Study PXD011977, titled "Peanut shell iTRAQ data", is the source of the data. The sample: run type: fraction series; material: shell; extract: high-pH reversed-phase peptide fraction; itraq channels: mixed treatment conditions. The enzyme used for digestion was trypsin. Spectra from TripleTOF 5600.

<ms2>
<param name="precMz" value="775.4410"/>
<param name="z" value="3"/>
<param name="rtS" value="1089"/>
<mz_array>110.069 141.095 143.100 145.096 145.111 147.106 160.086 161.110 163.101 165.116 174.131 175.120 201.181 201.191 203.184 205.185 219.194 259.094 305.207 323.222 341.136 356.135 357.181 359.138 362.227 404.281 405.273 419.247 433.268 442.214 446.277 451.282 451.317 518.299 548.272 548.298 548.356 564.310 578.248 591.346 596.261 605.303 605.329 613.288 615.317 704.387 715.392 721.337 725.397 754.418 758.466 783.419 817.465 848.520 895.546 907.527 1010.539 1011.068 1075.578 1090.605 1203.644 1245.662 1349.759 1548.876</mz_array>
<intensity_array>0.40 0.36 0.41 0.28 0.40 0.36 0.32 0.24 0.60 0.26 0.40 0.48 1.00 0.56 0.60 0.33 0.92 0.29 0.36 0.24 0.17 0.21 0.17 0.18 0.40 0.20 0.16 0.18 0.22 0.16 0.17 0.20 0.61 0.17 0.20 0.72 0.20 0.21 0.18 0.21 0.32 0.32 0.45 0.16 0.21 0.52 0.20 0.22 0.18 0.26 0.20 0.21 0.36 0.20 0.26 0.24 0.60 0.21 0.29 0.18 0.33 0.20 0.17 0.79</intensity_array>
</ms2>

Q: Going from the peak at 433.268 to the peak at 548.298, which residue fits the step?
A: That is a gap of 115.030, so it matches asparagine (N) with deamidation (residue mass 115.027).

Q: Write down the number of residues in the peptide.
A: 16 residues long.

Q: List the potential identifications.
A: [iTRAQ8plex]-GAN[Deamidated]GVIPEETRPAYLK[iTRAQ8plex]
Chance of being right: 99%

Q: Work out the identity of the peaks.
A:
362.227	b1
405.273	a2
433.268	b2
451.317	y1
548.298	b3
605.329	b4
613.288	internal PEETR
704.387	b5
715.392	b11^2
754.418	y10^2
817.465	b6
895.546	y5